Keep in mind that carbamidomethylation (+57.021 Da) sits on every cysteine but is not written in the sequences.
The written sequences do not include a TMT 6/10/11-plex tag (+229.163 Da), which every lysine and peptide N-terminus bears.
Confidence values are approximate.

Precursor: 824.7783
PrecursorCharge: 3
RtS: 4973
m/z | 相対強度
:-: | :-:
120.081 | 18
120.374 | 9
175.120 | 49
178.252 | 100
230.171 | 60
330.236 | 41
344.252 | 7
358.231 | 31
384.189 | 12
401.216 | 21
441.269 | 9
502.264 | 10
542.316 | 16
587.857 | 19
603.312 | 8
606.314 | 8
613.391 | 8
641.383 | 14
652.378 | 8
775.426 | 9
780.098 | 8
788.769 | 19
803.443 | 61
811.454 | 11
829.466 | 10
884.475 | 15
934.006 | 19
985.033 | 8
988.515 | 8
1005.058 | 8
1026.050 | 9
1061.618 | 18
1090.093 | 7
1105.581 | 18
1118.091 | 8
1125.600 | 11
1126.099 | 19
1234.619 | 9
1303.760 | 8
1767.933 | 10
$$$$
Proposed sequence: QM(ox)TVSTFEEITKTTPER
ID confidence: high
Other candidates: nothing close
Mods: oxidation on M2 | Chemical formula: C101[13C]8H180N24[15N]2O36S | Theoretical neutral mass: 2471.2983 Da | Share of listed intensity explained: 65% | Cleavages seen: 10 of 16 | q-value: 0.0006 | Source protein: Large ribosomal subunit protein uL2 (rplB, B8G1W9) | Species: Desulfitobacterium hafniense | Precursor neutral mass: 2471.313 Da | Order not shown by the fragments: M2-T3, S5-E8, T11-K12, P15-E16
Fragment annotation:
803.443 → precursor-CH4SO+++
230.171 → intact tag
175.120 → y1
330.236 → a1
358.231 → b1
401.216 → y3
587.857 → y8++
934.006 → y14++
1105.581 → b8-CH4SO
1061.618 → y7
120.081 → imm. F
542.316 → b3-CH4SO
884.475 → y13++
641.383 → b4-CH4SO
384.189 → y3-NH3
1767.933 → y13
502.264 → y4
829.466 → b6-CH4SO
441.269 → b2-CH4SO
1234.619 → b9-CH4SO
606.314 → b3
652.378 → y9++
603.312 → y5

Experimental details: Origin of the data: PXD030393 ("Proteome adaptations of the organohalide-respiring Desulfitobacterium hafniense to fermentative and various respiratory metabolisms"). Sample: Desulfitobacterium hafniense DCB-2. Sample details: strain: DCB-2; material: cells; extract: OFF-Gel peptide fraction; fraction: 03. enzyme=trypsin. Fragmentation: HCD; instrument: Orbitrap Fusion Lumos.